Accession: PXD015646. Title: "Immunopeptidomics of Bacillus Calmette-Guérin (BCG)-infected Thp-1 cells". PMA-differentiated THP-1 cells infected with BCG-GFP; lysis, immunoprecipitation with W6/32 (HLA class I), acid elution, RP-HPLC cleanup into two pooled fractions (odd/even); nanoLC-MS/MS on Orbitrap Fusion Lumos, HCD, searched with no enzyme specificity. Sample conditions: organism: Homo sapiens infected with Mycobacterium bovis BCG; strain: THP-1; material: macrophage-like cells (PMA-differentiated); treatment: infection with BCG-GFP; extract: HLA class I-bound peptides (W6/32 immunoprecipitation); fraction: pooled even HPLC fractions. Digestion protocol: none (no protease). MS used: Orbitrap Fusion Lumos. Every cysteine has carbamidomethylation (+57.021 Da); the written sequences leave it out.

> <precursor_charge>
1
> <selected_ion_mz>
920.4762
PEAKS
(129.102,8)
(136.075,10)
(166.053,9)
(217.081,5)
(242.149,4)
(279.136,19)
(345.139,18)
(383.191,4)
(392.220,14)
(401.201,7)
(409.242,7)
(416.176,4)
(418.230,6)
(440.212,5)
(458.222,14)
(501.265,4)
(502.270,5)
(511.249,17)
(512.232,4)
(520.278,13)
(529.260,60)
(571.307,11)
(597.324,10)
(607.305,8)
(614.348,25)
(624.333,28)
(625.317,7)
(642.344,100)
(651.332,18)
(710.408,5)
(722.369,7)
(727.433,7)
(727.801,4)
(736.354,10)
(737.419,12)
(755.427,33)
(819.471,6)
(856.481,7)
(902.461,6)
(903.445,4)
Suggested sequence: ALSEQILM[Oxidation] - probable or ALDTQLLM[Oxidation] - unlikely
Chemical formula: C39H69N9O14S; Matched intensity: 79%; Cleavages seen: 5 of 7; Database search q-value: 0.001; Observed mass: 919.469 Da; Residues the ladder does not order: A1-L2, S3-E4
Explained peaks for the leading candidate: 166.053 [y1 +M[Oxidation]], 279.136 [y2 +L], 392.220 [y3 +I], 520.278 [y4 +Q], 736.354 [y6 +SE], 401.201 [b4], 529.260 [b5 +Q], 642.344 [b6 +I], 755.427 [b7 +L], 502.270 [y4-H2O], 383.191 [b4-H2O], 511.249 [b5-H2O], 512.232 [b5-NH3], 624.333 [b6-H2O], 625.317 [b6-NH3], 737.419 [b7-H2O], 501.265 [a5], 614.348 [a6], 727.433 [a7], 902.461 [precursor-H2O], 903.445 [precursor-NH3], 217.081 [int(SE)], 242.149 [int(QI)], 345.139 [int(SEQ)], 458.222 [int(LSEQ)]